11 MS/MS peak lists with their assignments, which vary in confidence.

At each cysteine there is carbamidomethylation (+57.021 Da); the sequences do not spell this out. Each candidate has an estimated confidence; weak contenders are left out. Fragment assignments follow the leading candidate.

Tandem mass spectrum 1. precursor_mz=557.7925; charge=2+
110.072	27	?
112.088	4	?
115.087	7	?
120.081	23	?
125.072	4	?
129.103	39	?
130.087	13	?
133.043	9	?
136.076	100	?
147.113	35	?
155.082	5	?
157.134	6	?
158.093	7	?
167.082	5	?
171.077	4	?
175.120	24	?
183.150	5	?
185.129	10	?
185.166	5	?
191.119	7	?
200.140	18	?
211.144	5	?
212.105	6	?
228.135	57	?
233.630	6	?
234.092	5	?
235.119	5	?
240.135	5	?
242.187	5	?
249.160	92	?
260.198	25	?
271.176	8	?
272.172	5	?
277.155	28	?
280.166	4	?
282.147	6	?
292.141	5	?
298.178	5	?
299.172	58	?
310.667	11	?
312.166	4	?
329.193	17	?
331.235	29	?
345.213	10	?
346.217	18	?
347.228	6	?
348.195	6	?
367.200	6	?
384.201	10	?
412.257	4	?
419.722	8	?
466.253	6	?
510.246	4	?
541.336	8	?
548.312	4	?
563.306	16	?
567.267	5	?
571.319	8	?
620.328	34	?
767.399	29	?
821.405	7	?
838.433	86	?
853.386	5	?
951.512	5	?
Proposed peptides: unknown

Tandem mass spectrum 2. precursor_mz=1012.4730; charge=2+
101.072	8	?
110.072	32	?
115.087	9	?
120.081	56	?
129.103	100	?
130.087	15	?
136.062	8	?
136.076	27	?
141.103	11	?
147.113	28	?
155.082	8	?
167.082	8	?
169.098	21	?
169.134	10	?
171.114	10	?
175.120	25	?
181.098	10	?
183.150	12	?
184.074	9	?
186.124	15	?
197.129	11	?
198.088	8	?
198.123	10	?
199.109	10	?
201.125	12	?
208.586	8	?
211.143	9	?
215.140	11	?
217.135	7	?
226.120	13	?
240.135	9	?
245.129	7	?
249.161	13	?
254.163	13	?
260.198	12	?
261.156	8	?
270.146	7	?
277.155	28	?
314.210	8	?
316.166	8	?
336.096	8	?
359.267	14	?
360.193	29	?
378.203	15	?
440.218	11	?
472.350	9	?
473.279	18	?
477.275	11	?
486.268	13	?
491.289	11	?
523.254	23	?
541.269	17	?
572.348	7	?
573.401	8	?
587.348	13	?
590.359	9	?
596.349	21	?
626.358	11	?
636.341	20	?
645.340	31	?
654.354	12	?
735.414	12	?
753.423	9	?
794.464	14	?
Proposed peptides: unidentified

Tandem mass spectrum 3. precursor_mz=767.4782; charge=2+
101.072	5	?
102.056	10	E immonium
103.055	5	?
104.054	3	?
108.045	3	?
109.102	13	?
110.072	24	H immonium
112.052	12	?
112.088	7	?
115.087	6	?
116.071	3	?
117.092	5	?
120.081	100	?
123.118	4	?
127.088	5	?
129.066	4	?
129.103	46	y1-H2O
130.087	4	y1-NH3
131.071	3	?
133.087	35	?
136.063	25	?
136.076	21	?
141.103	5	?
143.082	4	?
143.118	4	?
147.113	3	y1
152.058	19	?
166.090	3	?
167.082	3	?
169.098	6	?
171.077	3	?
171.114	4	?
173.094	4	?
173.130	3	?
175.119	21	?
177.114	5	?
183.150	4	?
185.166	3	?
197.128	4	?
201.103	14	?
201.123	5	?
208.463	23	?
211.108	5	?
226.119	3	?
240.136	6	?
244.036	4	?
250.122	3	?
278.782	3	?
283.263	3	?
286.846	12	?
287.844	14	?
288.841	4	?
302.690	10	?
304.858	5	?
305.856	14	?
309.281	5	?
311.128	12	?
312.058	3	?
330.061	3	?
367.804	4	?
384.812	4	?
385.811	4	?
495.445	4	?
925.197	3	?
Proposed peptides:
- KVGLHELVVANKVK, probability 40%

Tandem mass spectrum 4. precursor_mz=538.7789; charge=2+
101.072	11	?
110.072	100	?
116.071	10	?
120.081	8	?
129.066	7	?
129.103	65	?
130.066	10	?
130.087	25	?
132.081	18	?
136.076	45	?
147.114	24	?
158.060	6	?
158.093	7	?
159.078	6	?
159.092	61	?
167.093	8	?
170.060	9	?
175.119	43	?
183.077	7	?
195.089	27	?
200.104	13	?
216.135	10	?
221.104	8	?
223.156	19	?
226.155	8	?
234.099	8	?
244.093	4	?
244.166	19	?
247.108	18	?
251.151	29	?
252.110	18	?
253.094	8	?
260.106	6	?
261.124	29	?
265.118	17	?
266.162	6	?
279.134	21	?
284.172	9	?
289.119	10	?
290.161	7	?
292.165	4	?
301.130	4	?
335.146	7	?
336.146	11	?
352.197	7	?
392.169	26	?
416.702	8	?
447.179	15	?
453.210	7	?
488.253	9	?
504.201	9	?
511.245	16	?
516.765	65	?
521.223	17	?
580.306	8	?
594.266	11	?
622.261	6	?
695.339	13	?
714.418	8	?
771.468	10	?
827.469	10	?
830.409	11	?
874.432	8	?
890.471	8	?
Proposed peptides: no peptide assigned

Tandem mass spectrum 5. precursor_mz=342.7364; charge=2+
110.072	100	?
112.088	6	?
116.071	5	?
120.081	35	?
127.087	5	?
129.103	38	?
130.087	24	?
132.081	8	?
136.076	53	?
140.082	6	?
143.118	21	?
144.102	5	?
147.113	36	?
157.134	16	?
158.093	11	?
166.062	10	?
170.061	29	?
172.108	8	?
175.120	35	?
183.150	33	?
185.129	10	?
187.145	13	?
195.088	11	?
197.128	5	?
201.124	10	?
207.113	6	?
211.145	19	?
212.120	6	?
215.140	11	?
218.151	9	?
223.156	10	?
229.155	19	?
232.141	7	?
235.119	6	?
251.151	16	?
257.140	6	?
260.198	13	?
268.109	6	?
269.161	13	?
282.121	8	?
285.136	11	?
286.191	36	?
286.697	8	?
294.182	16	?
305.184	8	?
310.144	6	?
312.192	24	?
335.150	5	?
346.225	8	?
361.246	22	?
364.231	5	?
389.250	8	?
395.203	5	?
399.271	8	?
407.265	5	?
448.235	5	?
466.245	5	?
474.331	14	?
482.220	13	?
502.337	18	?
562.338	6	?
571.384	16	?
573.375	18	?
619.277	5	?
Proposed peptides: none found

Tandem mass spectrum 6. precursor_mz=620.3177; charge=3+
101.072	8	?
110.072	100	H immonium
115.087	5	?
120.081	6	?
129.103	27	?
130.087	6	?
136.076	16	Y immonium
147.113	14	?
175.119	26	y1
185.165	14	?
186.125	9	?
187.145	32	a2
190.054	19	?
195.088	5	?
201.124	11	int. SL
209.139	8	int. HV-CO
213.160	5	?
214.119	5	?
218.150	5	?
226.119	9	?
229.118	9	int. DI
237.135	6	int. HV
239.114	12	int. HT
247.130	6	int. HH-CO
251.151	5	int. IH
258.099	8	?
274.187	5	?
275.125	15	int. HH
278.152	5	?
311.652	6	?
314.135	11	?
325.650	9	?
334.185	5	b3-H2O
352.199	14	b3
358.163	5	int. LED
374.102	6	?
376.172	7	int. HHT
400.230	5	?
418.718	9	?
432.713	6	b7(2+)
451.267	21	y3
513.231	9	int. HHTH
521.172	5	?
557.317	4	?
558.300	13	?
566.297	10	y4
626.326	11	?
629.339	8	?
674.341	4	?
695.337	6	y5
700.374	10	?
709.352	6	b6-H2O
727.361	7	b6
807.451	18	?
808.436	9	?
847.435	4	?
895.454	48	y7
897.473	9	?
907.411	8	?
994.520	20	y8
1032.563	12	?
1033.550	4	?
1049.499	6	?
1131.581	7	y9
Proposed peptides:
- TIHHTHHVSLEDIYR with an M+1 precursor, probability 90%
Calculated mass: 1856.9282 Da
Intensity explained: 56%

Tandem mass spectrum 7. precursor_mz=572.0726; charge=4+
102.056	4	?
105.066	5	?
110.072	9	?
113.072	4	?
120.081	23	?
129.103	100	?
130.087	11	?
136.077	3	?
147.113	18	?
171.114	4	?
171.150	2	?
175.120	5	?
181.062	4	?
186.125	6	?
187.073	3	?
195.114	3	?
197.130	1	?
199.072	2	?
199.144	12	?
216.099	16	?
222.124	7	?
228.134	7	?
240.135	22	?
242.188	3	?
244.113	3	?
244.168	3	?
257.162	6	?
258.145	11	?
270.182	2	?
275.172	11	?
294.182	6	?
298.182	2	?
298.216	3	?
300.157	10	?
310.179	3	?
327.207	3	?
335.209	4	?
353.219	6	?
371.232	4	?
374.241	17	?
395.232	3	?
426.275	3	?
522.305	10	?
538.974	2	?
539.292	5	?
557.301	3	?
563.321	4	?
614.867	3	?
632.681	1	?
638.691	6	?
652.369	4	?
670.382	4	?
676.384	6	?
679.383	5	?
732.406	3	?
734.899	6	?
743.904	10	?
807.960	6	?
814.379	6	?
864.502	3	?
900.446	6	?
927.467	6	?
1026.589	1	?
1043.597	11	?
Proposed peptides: none found

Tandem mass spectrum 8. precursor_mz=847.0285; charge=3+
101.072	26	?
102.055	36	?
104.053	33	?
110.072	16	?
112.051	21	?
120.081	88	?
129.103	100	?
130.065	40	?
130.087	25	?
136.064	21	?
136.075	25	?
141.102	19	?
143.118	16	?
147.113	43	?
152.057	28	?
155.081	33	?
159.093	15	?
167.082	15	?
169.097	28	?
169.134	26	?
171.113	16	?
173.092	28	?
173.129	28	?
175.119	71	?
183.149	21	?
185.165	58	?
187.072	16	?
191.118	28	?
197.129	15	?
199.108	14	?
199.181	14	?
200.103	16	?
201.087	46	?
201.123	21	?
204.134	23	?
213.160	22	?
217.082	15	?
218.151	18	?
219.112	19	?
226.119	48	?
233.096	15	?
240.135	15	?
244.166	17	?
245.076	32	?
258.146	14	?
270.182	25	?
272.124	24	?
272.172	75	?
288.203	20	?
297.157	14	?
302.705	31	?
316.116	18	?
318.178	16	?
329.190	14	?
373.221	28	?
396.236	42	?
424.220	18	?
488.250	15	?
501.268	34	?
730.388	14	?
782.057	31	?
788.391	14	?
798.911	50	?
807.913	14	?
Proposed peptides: no peptide assigned

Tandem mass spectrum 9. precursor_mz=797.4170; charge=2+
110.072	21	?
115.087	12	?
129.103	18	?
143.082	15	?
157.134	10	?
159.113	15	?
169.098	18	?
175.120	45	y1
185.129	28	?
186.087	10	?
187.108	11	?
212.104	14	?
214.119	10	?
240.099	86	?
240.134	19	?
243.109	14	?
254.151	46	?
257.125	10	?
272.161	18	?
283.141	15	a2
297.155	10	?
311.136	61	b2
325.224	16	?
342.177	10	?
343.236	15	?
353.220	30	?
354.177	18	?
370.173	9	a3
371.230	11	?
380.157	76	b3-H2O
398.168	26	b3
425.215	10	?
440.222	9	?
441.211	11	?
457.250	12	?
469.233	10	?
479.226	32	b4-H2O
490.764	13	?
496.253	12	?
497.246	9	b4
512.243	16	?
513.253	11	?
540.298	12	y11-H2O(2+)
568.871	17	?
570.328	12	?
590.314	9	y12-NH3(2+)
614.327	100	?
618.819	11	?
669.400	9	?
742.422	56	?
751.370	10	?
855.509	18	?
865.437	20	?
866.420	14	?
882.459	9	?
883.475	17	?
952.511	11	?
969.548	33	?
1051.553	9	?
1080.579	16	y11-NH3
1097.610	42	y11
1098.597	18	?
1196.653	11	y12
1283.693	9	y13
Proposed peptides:
- FYSVASTPASPLTPR, probability 60%

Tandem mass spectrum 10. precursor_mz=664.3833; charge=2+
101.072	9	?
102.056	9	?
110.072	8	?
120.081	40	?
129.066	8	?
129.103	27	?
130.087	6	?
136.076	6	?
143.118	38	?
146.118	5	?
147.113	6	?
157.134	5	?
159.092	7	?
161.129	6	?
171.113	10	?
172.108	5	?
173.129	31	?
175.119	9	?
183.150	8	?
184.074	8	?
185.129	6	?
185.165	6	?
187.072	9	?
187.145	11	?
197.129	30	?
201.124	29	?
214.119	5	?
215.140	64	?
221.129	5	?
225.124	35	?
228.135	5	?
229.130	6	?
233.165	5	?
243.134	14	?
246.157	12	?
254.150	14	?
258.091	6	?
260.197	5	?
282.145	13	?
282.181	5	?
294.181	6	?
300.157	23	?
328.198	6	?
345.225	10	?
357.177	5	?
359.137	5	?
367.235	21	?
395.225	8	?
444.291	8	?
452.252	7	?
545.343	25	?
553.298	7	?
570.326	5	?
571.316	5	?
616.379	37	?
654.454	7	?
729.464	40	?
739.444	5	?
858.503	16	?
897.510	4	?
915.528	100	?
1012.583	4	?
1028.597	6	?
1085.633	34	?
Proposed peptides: no confident match

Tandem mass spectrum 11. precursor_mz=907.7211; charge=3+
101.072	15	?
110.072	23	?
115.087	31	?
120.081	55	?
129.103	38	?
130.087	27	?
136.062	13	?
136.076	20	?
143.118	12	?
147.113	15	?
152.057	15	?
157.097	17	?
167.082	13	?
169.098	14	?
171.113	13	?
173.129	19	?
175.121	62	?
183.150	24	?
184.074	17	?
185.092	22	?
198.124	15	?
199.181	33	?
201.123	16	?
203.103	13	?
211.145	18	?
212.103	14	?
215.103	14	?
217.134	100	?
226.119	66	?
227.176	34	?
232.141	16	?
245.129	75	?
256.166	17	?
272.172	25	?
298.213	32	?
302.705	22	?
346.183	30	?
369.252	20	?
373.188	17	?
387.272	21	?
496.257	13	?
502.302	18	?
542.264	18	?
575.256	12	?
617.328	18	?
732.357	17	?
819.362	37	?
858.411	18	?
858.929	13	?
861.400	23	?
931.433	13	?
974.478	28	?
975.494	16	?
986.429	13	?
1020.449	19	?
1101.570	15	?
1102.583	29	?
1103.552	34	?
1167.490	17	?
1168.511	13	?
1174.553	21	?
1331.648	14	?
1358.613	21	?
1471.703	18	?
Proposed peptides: not identified

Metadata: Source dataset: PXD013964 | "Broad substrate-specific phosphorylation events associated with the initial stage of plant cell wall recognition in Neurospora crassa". The sample was sourced from Neurospora crassa. The enzyme used for digestion was trypsin. Instrument for these spectra: Q Exactive.